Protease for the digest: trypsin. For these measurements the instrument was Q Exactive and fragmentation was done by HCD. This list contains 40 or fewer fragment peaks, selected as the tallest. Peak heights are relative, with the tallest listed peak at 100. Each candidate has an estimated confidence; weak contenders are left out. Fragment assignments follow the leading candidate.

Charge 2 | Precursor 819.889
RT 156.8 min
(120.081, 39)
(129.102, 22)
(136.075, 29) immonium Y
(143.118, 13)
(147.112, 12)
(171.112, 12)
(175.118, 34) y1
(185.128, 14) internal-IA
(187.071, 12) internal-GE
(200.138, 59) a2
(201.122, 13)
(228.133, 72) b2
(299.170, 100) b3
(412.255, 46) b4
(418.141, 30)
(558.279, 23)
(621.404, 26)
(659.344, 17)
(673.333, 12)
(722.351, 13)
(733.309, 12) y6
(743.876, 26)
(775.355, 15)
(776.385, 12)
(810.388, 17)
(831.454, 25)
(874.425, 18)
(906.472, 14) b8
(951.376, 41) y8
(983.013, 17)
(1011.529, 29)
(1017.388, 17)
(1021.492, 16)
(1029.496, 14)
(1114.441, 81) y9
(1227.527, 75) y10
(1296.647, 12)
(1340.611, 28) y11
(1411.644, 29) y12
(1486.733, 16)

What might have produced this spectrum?
NIAIIYMSNGEEER
ID confidence: confident

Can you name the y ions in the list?
y1, y6, y8, y9, y10, y11 and y12.

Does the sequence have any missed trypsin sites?
Zero.

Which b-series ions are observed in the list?
b2, b3, b4 and b8.

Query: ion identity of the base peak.
The ion at m/z 299.170 is b3, corresponding to the first 3 residues (NIA), charge 1+.